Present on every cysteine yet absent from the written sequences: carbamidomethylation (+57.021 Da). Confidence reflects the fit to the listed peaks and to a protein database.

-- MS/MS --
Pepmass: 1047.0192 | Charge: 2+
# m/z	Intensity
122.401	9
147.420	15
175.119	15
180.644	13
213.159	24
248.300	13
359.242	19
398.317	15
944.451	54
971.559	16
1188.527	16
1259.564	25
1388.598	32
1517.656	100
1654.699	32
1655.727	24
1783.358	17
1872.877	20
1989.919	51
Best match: LVILHEEAEDGNAMPDLAR (prob. 0.99)
Chemical formula: C89H145N25O31S | Monoisotopic mass: 2092.0259 Da | Order not shown by the fragments: L1-V2, E9-D10, G11-D16, L17-A18
Fragment matches: [(175.12, "y1"), (213.16, "b2"), (359.24, "y3"), (944.45, "y9"), (1188.53, "y11"), (1259.56, "y12"), (1388.60, "y13"), (1517.66, "y14"), (1654.70, "y15")]

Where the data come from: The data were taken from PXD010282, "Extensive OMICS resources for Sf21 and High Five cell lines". The study's record names Spodoptera frugiperda and Trichoplusia ni. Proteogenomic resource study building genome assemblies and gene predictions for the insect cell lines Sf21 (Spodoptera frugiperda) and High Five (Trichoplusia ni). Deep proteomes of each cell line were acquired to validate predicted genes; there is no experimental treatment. Conditions of this sample: strain: High Five; material: cells; extract: tryptic peptides, high pH reversed-phase prefractionated; method: MaxQuant Andromeda peak list, HCD FTMS. The digesting enzyme was trypsin. Fragment peaks have been charge-reduced to 1+ wherever their charge could be determined.